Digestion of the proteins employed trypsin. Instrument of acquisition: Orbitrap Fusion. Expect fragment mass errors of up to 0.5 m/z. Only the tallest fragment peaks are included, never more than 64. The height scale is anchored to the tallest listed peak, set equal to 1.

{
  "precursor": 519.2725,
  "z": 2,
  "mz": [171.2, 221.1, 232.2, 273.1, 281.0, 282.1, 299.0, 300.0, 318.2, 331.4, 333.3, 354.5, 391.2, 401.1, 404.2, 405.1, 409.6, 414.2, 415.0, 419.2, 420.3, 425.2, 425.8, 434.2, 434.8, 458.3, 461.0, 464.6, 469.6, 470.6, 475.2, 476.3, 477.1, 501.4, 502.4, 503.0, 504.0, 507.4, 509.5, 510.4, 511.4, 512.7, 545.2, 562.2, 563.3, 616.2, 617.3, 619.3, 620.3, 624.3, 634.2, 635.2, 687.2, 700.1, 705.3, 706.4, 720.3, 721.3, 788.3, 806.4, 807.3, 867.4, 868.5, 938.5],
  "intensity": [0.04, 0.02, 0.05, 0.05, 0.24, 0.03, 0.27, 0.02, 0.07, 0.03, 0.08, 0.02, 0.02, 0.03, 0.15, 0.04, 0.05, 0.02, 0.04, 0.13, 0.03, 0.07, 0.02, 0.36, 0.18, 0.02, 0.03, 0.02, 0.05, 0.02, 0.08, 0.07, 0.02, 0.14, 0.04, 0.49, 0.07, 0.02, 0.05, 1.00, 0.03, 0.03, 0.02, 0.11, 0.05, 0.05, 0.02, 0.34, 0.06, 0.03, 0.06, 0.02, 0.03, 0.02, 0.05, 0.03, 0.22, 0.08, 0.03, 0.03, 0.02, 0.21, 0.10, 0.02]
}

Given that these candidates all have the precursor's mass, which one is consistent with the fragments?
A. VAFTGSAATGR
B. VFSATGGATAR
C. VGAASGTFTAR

VAFTGSAATGR, labeled A. Matched b and y ion counts: 19 for A, 6 for B and 3 for C.

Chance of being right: 99%
Identified fragments:
| m/z | ion |
|---|---|
| 232.2 | y2 |
| 333.3 | y3 |
| 404.2 | y4 |
| 475.2 | y5 |
| 562.2 | y6 |
| 619.3 | y7 |
| 720.3 | y8 |
| 867.4 | y9 |
| 434.2 | y9++ |
| 938.5 | y10 |
| 171.2 | b2 |
| 318.2 | b3 |
| 419.2 | b4 |
| 476.3 | b5 |
| 563.3 | b6 |
| 634.2 | b7 |
| 705.3 | b8 |
| 806.4 | b9 |
| 401.1 | b4-H2O |
| 616.2 | b7-H2O |
| 687.2 | b8-H2O |
| 788.3 | b9-H2O |
| 391.2 | a4 |
| 510.4 | p-H2O++ |
| 405.1 | y4 isotope |
| 420.3 | b4 isotope |
| 477.1 | b5 isotope |
| 617.3 | b7-H2O isotope |
| 620.3 | y7 isotope |
| 635.2 | b7 isotope |
| 706.4 | b8 isotope |
| 721.3 | y8 isotope |
| 868.5 | y9 isotope |